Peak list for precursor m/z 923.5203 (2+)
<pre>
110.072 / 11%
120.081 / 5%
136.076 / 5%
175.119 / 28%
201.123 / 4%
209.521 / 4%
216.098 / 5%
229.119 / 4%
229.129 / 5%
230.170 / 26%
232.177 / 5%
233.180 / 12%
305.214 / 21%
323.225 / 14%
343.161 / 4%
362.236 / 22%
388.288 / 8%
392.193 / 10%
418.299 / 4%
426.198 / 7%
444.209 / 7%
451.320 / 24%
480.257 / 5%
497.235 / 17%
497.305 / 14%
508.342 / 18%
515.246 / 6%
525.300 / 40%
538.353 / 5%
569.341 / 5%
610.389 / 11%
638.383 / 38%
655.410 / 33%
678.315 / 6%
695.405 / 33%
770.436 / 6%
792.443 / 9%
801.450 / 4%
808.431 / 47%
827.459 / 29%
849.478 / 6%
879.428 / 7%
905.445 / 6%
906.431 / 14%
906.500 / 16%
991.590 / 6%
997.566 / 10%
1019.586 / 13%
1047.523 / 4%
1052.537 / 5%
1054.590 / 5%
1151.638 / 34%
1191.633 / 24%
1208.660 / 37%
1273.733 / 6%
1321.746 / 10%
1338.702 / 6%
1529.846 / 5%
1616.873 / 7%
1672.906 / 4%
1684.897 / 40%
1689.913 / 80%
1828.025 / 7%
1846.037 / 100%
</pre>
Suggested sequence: (+304.21)-GYLGPGGIGDFGK(+304.21)
Match confidence: very strong
Elemental formula: C73[13C]14H134N16[15N]4O23
Calculated mass: 1845.0282 Da
Error: -1.2 ppm
Share of listed intensity explained: 58%
Bond coverage: 12 of 12
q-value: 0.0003
Protein match: Heparan-alpha-glucosaminide N-acetyltransferase isoform X1 (HGSNAT, A0A9F2W863)
Protein positions: 468-480
Species: Python bivittatus
Precursor neutral mass: 1845.026 Da
Marked peaks: 120.08 (imm F); 136.08 (imm Y); 305.21 (cleaved tag); 343.16 (int(GIGD)); 362.24 (b1); 451.32 (y1); 497.24 (int(PGGIGD)); 497.31 (a2); 508.34 (y2); 525.30 (b2); 610.39 (a3); 638.38 (b3); 655.41 (y3); 695.41 (b4); 770.44 (y4); 827.46 (y5); 849.48 (b6); 906.50 (b7); 991.59 (a8); 997.57 (y7); 1019.59 (b8); 1054.59 (y8); 1151.64 (y9); 1191.63 (b10); 1208.66 (y10); 1321.75 (y11); 1338.70 (b11); 1846.04 (p)

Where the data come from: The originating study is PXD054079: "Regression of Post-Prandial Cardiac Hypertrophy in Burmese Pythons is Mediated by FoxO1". Species sampled: Python bivittatus. Experimental condition: material: heart ventricle tissue; mixed: pooled feeding timepoints (TMT multiplex). The digest was prepared with trypsin. The instrument used was Q Exactive HF-X. Fragment peaks have been charge-reduced to 1+ wherever their charge could be determined.